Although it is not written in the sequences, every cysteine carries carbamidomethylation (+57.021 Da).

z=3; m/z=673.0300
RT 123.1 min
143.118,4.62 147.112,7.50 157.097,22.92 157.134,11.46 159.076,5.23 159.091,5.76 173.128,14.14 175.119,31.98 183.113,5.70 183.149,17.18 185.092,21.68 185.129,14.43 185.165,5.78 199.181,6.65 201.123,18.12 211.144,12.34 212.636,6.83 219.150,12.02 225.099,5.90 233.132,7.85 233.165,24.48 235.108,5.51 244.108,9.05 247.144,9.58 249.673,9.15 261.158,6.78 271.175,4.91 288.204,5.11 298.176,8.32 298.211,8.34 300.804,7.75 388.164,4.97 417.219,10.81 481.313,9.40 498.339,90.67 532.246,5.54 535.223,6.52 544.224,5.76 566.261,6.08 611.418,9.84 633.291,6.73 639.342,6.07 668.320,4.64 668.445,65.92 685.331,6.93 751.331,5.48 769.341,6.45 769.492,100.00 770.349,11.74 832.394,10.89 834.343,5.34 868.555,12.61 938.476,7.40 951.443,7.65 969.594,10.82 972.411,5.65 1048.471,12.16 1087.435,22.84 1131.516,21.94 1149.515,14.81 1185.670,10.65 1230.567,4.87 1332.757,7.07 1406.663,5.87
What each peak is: y1 +R = 175.119; y2 +I = 288.204; y4 +PI = 498.339; y4^2+ = 249.673; y5 +L = 611.418; y6 +G = 668.445; y7 +T = 769.492; y8 +V = 868.555; y9 +T = 969.594; y11 +SE = 1185.670; y12 +F = 1332.757; b2 +SP = 185.092; b3 +I = 298.176; b6 +YSH = 685.331; b7 +F = 832.394; b9 +SE = 1048.471; b10 +T = 1149.515; b13 +VTG = 1406.663; y2-NH3 = 271.175; y4-NH3 = 481.313; b10-H2O = 1131.516; b10-H2O^2+ = 566.261; b11-H2O = 1230.567; a2 = 157.097; int TG = 159.076; int TV-CO = 173.128; int TV-H2O = 183.113; int PI-CO = 183.149; int TV = 201.123; int PI = 211.144; int SH = 225.099; int FS = 235.108; int YSH = 388.164
ID: SPIYSHFSETVTGLPIIR
Probability correct: 99%
Modifications: none
Elemental formula: C93H145N23O27
Explained intensity: 69%
Cleavages seen: 12 of 17
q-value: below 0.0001
Precursor neutral mass: 2016.068 Da
Stretches of unproven order: S1-P2, Y4-H6, S8-E9, P15-I16

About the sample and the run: The specimen is from Rattus norvegicus. Sample details: strain: Sprague-Dawley; material: liver; treatment: none (standard diet alone); dose: 0 mg/kg body weight; medium: standard diet; time: 12 weeks. Enzyme: trypsin. Spectra were recorded on Q Exactive using HCD fragmentation.